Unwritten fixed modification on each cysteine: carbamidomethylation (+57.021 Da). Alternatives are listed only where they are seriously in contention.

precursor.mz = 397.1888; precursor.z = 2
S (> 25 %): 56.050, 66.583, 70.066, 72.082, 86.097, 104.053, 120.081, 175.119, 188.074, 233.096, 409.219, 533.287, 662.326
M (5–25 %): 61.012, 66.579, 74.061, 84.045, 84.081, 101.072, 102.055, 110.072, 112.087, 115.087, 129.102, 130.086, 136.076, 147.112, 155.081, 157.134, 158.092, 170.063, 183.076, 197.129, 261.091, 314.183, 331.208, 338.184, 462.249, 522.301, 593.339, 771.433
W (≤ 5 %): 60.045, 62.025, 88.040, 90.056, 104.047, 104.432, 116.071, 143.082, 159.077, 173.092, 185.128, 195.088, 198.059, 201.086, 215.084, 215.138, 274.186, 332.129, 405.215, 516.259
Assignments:
imm. V: 72.082
imm. E-H2O: 84.045
imm. E: 102.055
imm. M: 104.053
imm. R-NH3: 112.087
y1-NH3: 158.092
y1: 175.119
a2: 233.096
b2: 261.091
y2: 274.186
y3-NH3: 314.183
y3: 331.208
b3: 332.129
y4: 462.249
y5-NH3: 516.259
y5: 533.287
y6: 662.326
Call: MEAMGVR [firm]
Mods: none; Calculated mass: 792.3622 Da; Matched intensity: 42%; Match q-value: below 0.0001; Protein's organism: Myxococcus xanthus; Observed mass: 792.363 Da

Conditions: The sample was prepared from Myxococcus xanthus DK 1622. Sample conditions: strain: DK1622 derivative. Proteolysis was carried out with trypsin. The instrument was Q Exactive.